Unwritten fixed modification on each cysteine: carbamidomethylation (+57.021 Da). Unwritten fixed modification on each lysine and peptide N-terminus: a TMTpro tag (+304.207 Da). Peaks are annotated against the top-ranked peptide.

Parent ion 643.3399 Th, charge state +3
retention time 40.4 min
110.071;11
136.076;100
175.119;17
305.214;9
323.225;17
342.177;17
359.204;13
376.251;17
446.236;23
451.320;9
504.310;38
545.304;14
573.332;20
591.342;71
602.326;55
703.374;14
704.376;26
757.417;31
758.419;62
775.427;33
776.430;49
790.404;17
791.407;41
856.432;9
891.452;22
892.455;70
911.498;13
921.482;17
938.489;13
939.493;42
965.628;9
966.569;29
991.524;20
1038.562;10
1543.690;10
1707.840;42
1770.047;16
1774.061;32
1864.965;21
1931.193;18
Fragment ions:
y1	175.119
y3	359.204
y4	446.236
y5	545.304
y6	602.326
y7	703.374
y8	790.404
y9	891.452
b1	376.251
b2	504.310
b3	591.342
b5	775.427
b6	938.489
y3-NH3	342.177
b3-H2O	573.332
b5-H2O	757.417
Imm-Y	136.076
whole tag	305.214
Proposed sequence: AQSPSYVTSTGVSPSR - 99%
PTMs: only the fixed ones
Chemical formula: C76[13C]7H135N21[15N]2O29
Error: +0.4 ppm
Intensity explained: 48%
Backbone bonds with an ion: 13 of 15
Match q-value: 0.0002
Source protein: Plakophilin 4 (Pkp4, F1M2K6)
Residues: 174-189
Measured neutral mass: 1926.998 Da

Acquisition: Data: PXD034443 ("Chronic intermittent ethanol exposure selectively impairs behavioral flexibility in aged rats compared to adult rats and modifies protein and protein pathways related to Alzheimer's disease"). The sample was sourced from Rattus norvegicus. The sample: material: hippocampus; time: aged (70 weeks old at start); tmt mix: ethanol gavage and water gavage rats; fraction: 23. Peptides were generated by digestion with trypsin. The instrument used was Q Exactive HF.